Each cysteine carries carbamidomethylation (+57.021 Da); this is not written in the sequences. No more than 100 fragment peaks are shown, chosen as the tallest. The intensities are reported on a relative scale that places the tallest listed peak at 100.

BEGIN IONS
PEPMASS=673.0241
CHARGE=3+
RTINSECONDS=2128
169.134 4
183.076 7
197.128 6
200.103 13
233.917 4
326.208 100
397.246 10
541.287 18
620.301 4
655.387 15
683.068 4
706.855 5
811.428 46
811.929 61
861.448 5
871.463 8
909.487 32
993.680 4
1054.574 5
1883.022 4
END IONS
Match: AQPVPIGHYLLAHGWAMR
Chance of being right: 60%
Precursor neutral mass: 2016.050 Da
Peak annotations: 811.929 b(15)-H2O^2 | 811.428 y(14)^2 | 909.487 y(16)^2 | 200.103 b(2) | 183.076 b(2)-NH3 | 197.128 int(PV) | 1054.574 y(9) | 620.301 y(5) | 169.134 int(PV-CO)

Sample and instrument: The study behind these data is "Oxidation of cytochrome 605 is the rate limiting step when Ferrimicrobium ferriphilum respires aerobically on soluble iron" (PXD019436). Biological source: Ferrimicrobium acidiphilum DSM 19497. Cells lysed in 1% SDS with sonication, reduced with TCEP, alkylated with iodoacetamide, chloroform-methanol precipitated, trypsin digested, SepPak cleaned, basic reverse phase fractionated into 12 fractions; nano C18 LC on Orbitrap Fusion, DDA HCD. Sample details: strain: DSM 19497; material: cells. Digestion enzyme: trypsin. Note that the data were acquired on Orbitrap Fusion with HCD fragmentation.